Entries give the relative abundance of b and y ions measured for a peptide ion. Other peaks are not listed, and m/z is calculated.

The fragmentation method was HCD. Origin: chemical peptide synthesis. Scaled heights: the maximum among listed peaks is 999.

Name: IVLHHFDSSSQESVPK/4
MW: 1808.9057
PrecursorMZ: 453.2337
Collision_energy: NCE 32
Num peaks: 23
147.113 159 y(1)
213.160 186 b(2)
244.166 999 y(2)
288.157 5 b(7)³⁺
326.244 8 b(3)
343.234 58 y(3)
344.187 4 y(6)²⁺
375.189 23 b(10)³⁺
430.266 177 y(4)
431.732 120 b(7)²⁺
463.303 20 b(4)
475.248 103 b(8)²⁺
518.764 45 b(9)²⁺
559.309 129 y(5)
562.280 27 b(10)²⁺
600.362 37 b(5)
626.309 14 b(11)²⁺
687.367 10 y(6)
747.430 23 b(6)
774.399 8 y(7)
862.457 27 b(7)
949.489 23 b(8)
1036.521 11 b(9)

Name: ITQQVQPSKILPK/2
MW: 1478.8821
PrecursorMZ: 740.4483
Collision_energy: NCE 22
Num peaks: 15
244.166 999 y(2)
357.250 118 y(3)
471.256 131 b(4)
562.327 143 b(10)²⁺
570.325 244 b(5)
618.869 96 b(11)²⁺
633.382 316 y(11)²⁺
683.906 212 y(12)²⁺
698.383 200 b(6)
782.513 383 y(7)
910.572 186 y(8)
1009.640 205 y(9)
1123.647 170 b(10)
1137.699 130 y(10)
1236.731 741 b(11)

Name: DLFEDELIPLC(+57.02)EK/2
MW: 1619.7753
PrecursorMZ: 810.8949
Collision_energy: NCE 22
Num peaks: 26
147.113 7 y(1)
229.118 64 b(2)
276.155 18 y(2)
376.187 59 b(3)
436.186 44 y(3)
505.229 46 b(4)
549.270 11 y(4)
558.784 1 y(9)²⁺
620.256 32 b(5)
623.305 4 y(10)²⁺
646.323 999 y(5)
696.839 69 y(11)²⁺
749.299 86 b(6)
753.381 1 y(12)²⁺
759.407 170 y(6)
862.383 244 b(7)
872.491 76 y(7)
975.467 215 b(8)
1001.534 37 y(8)
1072.520 5 b(9)
1116.561 84 y(9)
1185.604 5 b(10)
1245.603 68 y(10)
1345.634 3 b(11)
1392.672 19 y(11)
1474.677 1 b(12)

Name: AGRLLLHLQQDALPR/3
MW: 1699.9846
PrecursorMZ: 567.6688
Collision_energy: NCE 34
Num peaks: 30
129.066 32 b(2)
175.119 146 y(1)
272.172 237 y(2)
285.167 58 b(3)
312.713 11 b(6)²⁺
381.243 999 b(7)²⁺
385.256 83 y(3)
398.251 27 b(4)
414.222 25 y(7)²⁺
437.785 283 b(8)²⁺
456.293 524 y(4)
470.764 20 y(8)²⁺
501.814 260 b(9)²⁺
511.335 156 b(5)
539.294 128 y(9)²⁺
565.843 73 b(10)²⁺
571.320 344 y(5)
595.836 19 y(10)²⁺
623.357 234 b(11)²⁺
624.419 795 b(6)
658.875 144 b(12)²⁺
699.378 579 y(6)
708.920 30 y(12)²⁺
715.417 38 b(13)²⁺
761.478 457 b(7)
827.437 624 y(7)
874.562 92 b(8)
940.521 311 y(8)
1002.621 23 b(9)
1077.580 31 y(9)

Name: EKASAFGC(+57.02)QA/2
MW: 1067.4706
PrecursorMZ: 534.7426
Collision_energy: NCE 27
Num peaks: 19
218.114 999 y(2)
258.145 134 b(2)
329.182 229 b(3)
346.174 79 b(7)²⁺
378.144 293 y(3)
416.214 280 b(4)
426.189 212 b(8)²⁺
435.166 327 y(4)
487.251 277 b(5)
490.219 120 b(9)²⁺
582.234 455 y(5)
634.320 495 b(6)
653.271 200 y(6)
691.341 299 b(7)
740.303 76 y(7)
811.340 185 y(8)
851.372 682 b(8)
939.435 33 y(9)
979.430 95 b(9)

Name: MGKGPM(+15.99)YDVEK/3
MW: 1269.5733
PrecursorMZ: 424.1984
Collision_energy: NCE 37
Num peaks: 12
147.113 999 y(1)
276.155 311 y(2)
374.186 66 b(4)
375.224 329 y(3)
449.205 140 y(7)²⁺
490.251 321 y(4)
570.274 60 y(10)²⁺
653.314 265 y(5)
800.349 125 y(6)
896.364 58 b(8)
897.402 73 y(7)
954.424 232 y(8)

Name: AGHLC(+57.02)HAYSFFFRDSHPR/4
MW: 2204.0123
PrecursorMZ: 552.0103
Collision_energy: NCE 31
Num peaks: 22
129.066 67 b(2)
175.119 178 y(1)
266.125 173 b(3)
272.172 47 y(2)
338.653 439 b(6)²⁺
374.171 246 b(7)²⁺
409.231 31 y(3)
455.703 41 b(8)²⁺
496.263 178 y(4)
531.267 116 y(8)²⁺
556.267 130 y(13)³⁺
604.802 153 y(9)²⁺
609.611 254 y(14)³⁺
647.306 207 y(15)³⁺
648.318 872 y(10)²⁺
676.298 157 b(6)
692.992 150 y(16)³⁺
711.999 43 y(17)³⁺
729.849 999 y(11)²⁺
765.368 571 y(12)²⁺
833.897 144 y(13)²⁺
913.913 102 y(14)²⁺

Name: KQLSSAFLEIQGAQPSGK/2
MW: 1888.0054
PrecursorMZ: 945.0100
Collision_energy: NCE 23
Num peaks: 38
147.113 14 y(1)
204.134 61 y(2)
257.161 65 b(2)
291.166 31 y(3)
370.245 113 b(3)
388.219 999 y(4)
457.277 84 b(4)
516.278 136 y(5)
544.309 70 b(5)
559.316 11 b(10)²⁺
587.315 49 y(6)
615.346 185 b(6)
644.336 289 y(7)
751.404 24 b(14)²⁺
762.414 172 b(7)
772.395 228 y(8)
799.930 17 b(15)²⁺
816.933 15 y(16)²⁺
843.446 19 b(16)²⁺
871.957 61 b(17)²⁺
875.499 241 b(8)
880.963 163 y(17)²⁺
885.479 275 y(9)
1004.541 231 b(9)
1014.521 291 y(10)
1117.625 194 b(10)
1127.605 216 y(11)
1245.684 173 b(11)
1274.674 262 y(12)
1302.705 35 b(12)
1345.711 94 y(13)
1373.742 153 b(13)
1432.743 108 y(14)
1501.801 487 b(14)
1519.775 162 y(15)
1632.859 213 y(16)
1685.886 19 b(16)
1760.918 34 y(17)

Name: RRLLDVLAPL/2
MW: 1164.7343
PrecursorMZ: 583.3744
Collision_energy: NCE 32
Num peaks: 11
132.102 136 y(1)
229.155 999 y(2)
300.192 96 y(3)
327.706 540 b(5)²⁺
377.240 143 b(6)²⁺
433.782 290 b(7)²⁺
469.301 494 b(8)²⁺
517.827 146 b(9)²⁺
654.405 102 b(5)
866.557 134 b(7)
937.594 294 b(8)

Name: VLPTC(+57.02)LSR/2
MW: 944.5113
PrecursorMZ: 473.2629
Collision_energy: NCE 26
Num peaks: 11
175.119 8 y(1)
213.160 118 b(2)
262.151 10 y(2)
318.660 2 y(5)²⁺
367.187 999 y(6)²⁺
375.235 17 y(3)
423.729 35 y(7)²⁺
535.266 104 y(4)
636.313 104 y(5)
733.366 687 y(6)
846.450 9 y(7)

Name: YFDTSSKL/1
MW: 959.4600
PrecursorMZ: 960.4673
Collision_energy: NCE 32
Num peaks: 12
260.197 749 y(2)
311.139 652 b(2)
347.229 574 y(3)
426.166 999 b(3)
434.261 618 y(4)
527.214 442 b(4)
535.309 736 y(5)
614.246 124 b(5)
650.336 473 y(6)
701.278 101 b(6)
797.404 181 y(7)
829.373 191 b(7)

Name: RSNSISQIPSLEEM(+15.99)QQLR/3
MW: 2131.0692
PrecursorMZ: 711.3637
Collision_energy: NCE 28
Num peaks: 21
175.119 61 y(1)
279.653 60 b(5)²⁺
288.203 40 y(2)
416.262 62 y(3)
443.741 40 b(8)²⁺
445.215 141 b(4)
544.320 54 y(4)
558.299 167 b(5)
623.808 999 y(10)²⁺
645.331 109 b(6)
680.350 35 y(11)²⁺
691.356 32 y(5)
773.390 969 b(7)
820.398 180 y(6)
886.474 950 b(8)
949.441 253 y(7)
1062.525 35 y(8)
1070.559 108 b(10)
1149.557 135 y(9)
1183.643 158 b(11)
1246.610 690 y(10)

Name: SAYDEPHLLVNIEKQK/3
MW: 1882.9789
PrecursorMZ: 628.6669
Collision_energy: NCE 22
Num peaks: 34
147.113 8 y(1)
159.076 351 b(2)
275.171 6 y(2)
322.140 59 b(3)
323.200 2 y(5)²⁺
380.222 8 y(6)²⁺
403.266 15 y(3)
429.756 7 y(7)²⁺
437.167 29 b(4)
457.206 5 b(8)²⁺
486.298 4 y(8)²⁺
513.748 5 b(9)²⁺
532.309 12 y(4)
542.840 6 y(9)²⁺
563.282 10 b(10)²⁺
566.209 23 b(5)
611.369 12 y(10)²⁺
620.304 13 b(11)²⁺
645.393 7 y(5)
659.896 205 y(11)²⁺
724.417 115 y(12)²⁺
741.367 3 b(13)²⁺
759.436 22 y(6)
781.930 436 y(13)²⁺
805.415 3 b(14)²⁺
858.504 13 y(7)
863.462 999 y(14)²⁺
869.444 6 b(15)²⁺
898.981 41 y(15)²⁺
913.405 2 b(8)
971.588 10 y(8)
1026.489 4 b(9)
1084.672 5 y(9)
1125.557 4 b(10)

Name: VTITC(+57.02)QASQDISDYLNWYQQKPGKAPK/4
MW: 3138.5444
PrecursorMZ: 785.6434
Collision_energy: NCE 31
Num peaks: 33
147.113 48 y(1)
201.123 335 b(2)
244.166 246 y(2)
314.207 14 b(3)
315.203 141 y(3)
415.255 94 b(4)
572.827 78 y(10)²⁺
575.286 48 b(5)
597.372 380 y(6)
641.664 14 y(16)³⁺
665.867 119 y(11)²⁺
703.344 145 b(6)
722.888 377 y(12)²⁺
725.467 93 y(7)
760.387 21 y(19)³⁺
774.381 161 b(7)
779.430 236 y(13)²⁺
853.525 65 y(8)
860.962 265 y(14)²⁺
918.476 290 y(15)²⁺
961.992 999 y(16)²⁺
981.584 85 y(9)
989.472 44 b(9)
1018.534 198 y(17)²⁺
1076.047 222 y(18)²⁺
1104.499 246 b(10)
1140.076 60 y(19)²⁺
1144.647 122 y(10)
1183.592 108 y(20)²⁺
1219.111 48 y(21)²⁺
1283.140 32 y(22)²⁺
1330.727 42 y(11)
1444.770 53 y(12)